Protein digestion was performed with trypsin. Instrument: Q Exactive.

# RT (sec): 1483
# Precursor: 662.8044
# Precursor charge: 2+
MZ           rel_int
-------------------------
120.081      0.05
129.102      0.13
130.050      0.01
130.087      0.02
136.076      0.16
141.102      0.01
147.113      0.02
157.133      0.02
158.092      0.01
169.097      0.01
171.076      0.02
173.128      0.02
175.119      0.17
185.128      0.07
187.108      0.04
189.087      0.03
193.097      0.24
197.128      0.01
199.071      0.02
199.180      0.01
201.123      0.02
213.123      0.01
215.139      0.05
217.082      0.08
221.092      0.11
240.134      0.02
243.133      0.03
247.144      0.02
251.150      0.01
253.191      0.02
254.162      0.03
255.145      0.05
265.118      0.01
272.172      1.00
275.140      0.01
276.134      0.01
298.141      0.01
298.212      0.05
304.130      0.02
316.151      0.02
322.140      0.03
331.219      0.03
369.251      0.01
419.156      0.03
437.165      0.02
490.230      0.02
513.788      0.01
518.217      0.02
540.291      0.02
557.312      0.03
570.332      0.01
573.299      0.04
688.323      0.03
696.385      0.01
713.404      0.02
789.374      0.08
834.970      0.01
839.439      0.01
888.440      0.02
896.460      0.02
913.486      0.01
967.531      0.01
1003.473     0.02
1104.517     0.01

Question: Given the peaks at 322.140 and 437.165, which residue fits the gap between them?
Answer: The gap comes to 115.025. The residue that fits is aspartate (D), residue mass 115.027.

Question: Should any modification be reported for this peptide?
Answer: No, there is none to report.

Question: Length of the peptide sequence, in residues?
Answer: 12 amino acid residues.

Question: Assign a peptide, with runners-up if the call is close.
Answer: {"GYTDVTDSVDPR": "99%"}

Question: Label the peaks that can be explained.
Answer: 136.08: imm(Y), 158.09: y1-NH3, 169.10: int. SV-H2O, 173.13: int. VT-CO, 175.12: y1, 187.11: int. SV, 189.09: int. TD-CO, 193.10: a2, 199.07: int. TD-H2O, 201.12: int. VT, 217.08: int. TD, 221.09: b2, 254.16: y2-H2O, 255.15: y2-NH3, 265.12: int. YT, 272.17: y2, 298.14: int. TDV-H2O, 304.13: b3-H2O, 316.15: int. TDV, 322.14: b3, 419.16: b4-H2O, 437.17: b4, 573.30: y5, 688.32: y6, 789.37: y7, 888.44: y8, 1003.47: y9, 1104.52: y10

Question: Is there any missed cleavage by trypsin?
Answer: None present.

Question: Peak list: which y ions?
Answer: y1, y2, y5, y6, y7, y8, y9 and y10.